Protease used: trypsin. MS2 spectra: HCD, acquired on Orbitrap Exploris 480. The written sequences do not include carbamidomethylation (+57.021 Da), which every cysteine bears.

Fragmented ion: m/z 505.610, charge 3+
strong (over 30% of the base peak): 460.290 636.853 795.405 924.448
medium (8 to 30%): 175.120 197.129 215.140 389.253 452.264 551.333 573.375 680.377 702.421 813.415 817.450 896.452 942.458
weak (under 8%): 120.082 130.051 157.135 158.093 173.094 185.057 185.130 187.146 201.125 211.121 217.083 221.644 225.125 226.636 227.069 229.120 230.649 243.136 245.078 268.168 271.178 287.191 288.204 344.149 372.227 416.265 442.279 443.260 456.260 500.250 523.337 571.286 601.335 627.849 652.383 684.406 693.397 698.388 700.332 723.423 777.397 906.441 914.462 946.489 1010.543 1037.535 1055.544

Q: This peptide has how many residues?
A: Number of residues: 13.

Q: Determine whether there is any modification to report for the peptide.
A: Modifications to report: none.

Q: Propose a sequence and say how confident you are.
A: ELARVEDEIATLR
Match probability: 0.99

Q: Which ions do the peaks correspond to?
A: {"175.120": "y1", "288.204": "y2", "389.253": "y3", "460.290": "y4", "230.649": "y4^2+", "573.375": "y5", "287.191": "y5^2+", "702.421": "y6", "817.450": "y7", "946.489": "y8", "601.335": "y10^2+", "636.853": "y11^2+", "693.397": "y12^2+", "243.136": "b2", "698.388": "b6", "813.415": "b7", "942.458": "b8", "1055.544": "b9", "158.093": "y1-17", "271.178": "y2-17", "372.227": "y3-17", "442.279": "y4-18", "443.260": "y4-17", "221.644": "y4-18^2+", "684.406": "y6-18", "627.849": "y11-18^2+", "225.125": "b2-18", "452.264": "b4-18", "226.636": "b4-18^2+", "551.333": "b5-18", "680.377": "b6-18", "795.405": "b7-18", "924.448": "b8-18", "1037.535": "b9-18", "215.140": "a2", "914.462": "a8", "157.135": "internal LA-28", "173.094": "internal AT", "185.130": "internal LA", "201.125": "internal VE-28", "217.083": "internal ED-28", "227.069": "internal ED-18", "229.120": "internal VE", "245.078": "internal ED", "344.149": "internal VED", "456.260": "internal ARVE", "500.250": "internal RVED"}

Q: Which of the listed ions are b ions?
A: b2, b6, b7, b8 and b9.

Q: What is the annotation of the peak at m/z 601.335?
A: The ion y10^2+ gives the peak at m/z 601.335; it corresponds to the last 10 residues (RVEDEIATLR), charge 2+.

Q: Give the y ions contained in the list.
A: y1, y2, y3, y4, y5, y6, y7, y8, y10, y11 and y12.

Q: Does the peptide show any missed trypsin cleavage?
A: Missed after R4; count 1.